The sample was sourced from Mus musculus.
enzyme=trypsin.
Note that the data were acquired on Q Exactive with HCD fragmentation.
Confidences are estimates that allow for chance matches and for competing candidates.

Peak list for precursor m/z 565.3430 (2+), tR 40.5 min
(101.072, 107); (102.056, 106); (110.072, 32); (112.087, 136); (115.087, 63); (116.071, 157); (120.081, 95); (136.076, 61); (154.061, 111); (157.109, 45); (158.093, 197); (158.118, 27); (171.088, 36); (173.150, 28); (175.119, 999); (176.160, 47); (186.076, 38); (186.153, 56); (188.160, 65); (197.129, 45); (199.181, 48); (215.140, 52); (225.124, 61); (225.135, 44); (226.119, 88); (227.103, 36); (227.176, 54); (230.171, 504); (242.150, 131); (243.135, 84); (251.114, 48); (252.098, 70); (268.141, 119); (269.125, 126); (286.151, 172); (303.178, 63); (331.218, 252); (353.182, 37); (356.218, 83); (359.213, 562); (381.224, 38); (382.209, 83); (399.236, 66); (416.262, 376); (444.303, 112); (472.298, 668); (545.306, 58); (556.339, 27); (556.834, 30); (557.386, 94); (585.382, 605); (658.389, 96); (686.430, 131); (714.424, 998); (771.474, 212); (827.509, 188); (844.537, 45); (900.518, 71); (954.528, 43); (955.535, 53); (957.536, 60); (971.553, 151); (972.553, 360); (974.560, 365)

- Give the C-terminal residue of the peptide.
  Arginine (R).

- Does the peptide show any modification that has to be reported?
  Yes. To be listed: a TMT 6/10/11-plex tag on the N-terminus.

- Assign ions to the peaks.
  175.119: y1
303.178: y2
416.262: y3
545.306: y4
658.389: y5
771.474: y6
359.213: b1
472.298: b2
585.382: b3
714.424: b4
827.509: b5
157.109: y1-H2O
158.093: y1-NH3
286.151: y2-NH3
399.236: y3-NH3
331.218: a1
444.303: a2
557.386: a3
686.430: a4
556.339: parent-H2O++
556.834: parent-NH3++
199.181: int. LL-CO
215.140: int. LE-CO
225.124: int. LE-H2O
227.176: int. LL
242.150: int. LQ
243.135: int. LE
356.218: int. LLE
101.072: imm Q
102.056: imm E
112.087: imm R-NH3
230.171: whole tag

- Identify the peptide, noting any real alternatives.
  (+229.16)-ELLELQR (prob. 0.99)

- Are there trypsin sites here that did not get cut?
  No, none.

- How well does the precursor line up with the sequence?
  Expected m/z 565.3426; deviation +0.8 ppm.